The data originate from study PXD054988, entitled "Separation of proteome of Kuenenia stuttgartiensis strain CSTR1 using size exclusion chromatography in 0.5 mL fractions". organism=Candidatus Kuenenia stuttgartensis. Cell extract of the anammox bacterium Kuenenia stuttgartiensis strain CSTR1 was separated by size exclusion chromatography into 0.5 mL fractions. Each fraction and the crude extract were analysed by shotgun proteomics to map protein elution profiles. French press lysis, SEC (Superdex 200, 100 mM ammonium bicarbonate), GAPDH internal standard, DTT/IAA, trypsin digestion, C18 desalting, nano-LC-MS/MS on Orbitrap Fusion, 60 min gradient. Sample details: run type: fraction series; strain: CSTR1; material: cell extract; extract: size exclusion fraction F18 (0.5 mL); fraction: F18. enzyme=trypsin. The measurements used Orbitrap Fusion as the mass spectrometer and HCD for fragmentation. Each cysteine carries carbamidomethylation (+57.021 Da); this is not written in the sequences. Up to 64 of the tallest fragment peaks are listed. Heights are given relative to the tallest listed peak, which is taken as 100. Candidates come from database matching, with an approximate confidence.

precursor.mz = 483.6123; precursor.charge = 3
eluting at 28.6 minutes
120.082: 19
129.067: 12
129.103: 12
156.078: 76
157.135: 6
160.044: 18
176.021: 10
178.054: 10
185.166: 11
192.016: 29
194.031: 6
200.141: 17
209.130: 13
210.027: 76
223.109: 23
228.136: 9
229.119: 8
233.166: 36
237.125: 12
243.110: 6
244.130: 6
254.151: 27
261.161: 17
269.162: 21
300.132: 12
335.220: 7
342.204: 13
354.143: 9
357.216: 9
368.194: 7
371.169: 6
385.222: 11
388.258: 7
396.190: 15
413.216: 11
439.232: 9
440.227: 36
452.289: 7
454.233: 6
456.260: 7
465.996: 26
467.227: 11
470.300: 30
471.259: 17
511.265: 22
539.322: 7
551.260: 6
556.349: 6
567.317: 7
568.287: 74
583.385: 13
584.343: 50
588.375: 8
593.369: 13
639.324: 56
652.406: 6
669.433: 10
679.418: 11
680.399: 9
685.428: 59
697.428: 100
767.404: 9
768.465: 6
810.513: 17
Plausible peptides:
  NLKDLLIAGAGNIH 99%
Formula: C64H109N19O19 | Calculated mass: 1447.8147 Da | Share of listed intensity explained: 53% | Cleavages seen: 10 of 13 | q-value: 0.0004 | Protein match: Histidinol-phosphate aminotransferase (hisC, A0A2C9CC12) | Residues: 342-355 | Measured neutral mass: 1447.815 Da | Residues whose order the peaks leave open: N1-L2, K3-D4, G11-N12
Ions assigned: 697.428 -> b6, 156.078 -> y1, 568.287 -> y6, 639.324 -> y7, 584.343 -> b5, 440.227 -> y4, 470.300 -> internal LKDL, 511.265 -> y5, 269.162 -> y2, 471.259 -> b4, 810.513 -> b7, 200.141 -> a2, 342.204 -> internal DLL, 129.067 -> internal AG, 300.132 -> internal GAGN, 679.418 -> b6-H2O, 669.433 -> a6, 357.216 -> internal LKD, 228.136 -> b2, 680.399 -> b6-NH3, 229.119 -> internal DL, 368.194 -> y8-NH3^2, 567.317 -> b5-NH3, 551.260 -> y6-NH3, 454.233 -> b4-NH3, 244.130 -> internal KD, 243.110 -> internal AGN, 556.349 -> a5